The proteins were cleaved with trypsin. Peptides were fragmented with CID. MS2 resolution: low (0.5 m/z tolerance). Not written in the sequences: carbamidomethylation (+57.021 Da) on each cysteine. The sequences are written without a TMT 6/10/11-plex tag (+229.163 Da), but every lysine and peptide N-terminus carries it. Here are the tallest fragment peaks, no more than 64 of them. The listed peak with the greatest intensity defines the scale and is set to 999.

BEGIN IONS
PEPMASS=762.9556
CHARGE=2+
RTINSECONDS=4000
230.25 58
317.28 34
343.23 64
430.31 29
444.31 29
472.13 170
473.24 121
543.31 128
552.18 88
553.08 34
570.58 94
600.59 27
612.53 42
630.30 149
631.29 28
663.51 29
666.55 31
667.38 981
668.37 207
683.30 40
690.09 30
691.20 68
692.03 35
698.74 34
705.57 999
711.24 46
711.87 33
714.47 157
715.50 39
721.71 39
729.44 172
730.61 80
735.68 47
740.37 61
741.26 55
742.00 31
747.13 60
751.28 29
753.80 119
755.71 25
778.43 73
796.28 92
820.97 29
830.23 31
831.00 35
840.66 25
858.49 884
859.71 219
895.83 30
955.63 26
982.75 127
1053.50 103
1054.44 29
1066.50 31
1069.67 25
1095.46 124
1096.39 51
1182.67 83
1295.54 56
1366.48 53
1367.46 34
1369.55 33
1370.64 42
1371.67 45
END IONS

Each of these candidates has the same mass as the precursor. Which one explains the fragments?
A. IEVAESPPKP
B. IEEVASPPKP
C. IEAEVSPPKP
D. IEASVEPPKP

D, namely IEASVEPPKP. b and y ions with a match: 10 for A, 10 for B, 12 for C and 16 for D.

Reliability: 0.99
Peak annotations:
| m/z | ion |
|---|---|
| 343.23 | b1 |
| 444.31 | a2 |
| 472.13 | b2 |
| 543.31 | b3 |
| 630.30 | b4 |
| 631.29 | b4 iso1 |
| 667.38 | y4 |
| 668.37 | y4 iso1 |
| 705.57 | b9++ |
| 729.44 | b5 |
| 730.61 | b5 iso1 |
| 753.80 | p-H2O++ |
| 778.43 | y5-H2O |
| 796.28 | y5 |
| 858.49 | b6 |
| 955.63 | b7 |
| 982.75 | y7 |
| 1053.50 | y8 |
| 1054.44 | y8 iso1 |
| 1182.67 | y9 |